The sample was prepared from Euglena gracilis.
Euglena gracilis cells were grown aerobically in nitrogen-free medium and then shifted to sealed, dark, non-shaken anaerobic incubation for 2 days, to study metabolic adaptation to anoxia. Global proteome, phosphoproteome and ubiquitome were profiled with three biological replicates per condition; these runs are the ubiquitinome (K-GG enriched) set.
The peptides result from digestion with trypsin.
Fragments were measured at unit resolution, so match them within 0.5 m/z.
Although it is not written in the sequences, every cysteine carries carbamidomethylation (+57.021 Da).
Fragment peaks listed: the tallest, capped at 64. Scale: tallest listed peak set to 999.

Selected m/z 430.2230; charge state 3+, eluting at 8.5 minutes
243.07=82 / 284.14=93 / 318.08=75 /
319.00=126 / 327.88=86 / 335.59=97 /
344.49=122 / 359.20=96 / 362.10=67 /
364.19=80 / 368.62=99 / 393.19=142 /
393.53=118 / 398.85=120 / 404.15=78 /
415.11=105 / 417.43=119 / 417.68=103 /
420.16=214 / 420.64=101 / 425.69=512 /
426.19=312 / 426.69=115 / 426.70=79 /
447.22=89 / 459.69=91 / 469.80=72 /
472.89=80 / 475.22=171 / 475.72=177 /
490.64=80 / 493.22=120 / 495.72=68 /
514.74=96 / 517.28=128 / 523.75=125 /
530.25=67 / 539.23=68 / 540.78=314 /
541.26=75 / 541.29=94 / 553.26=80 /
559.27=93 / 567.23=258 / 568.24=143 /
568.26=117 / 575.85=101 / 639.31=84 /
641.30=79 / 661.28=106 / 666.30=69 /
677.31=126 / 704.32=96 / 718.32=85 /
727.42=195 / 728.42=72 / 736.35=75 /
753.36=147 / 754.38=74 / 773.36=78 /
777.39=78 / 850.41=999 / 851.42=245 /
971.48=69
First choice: GNAPVPNAHFHK (near certain)
Calculated monoisotopic mass: 1287.6473 Da
Mass error: -0.1 ppm
Intensity explained: 32%
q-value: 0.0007
Source protein: 60S large subunit ribosomal protein eL13 (A0A7L5NWR3)
Neutral mass: 1287.647 Da
Order not shown by the fragments: G1-N2, A8-F10, H11-K12
Annotation:
284.14  y2
639.31  y5
753.36  y6
850.41  y7
425.69  y7^2+
475.72  y8^2+
523.75  y9^2+
559.27  y10^2+
243.07  b3
736.35  y6-NH3
754.38  y6 isotope
851.42  y7 isotope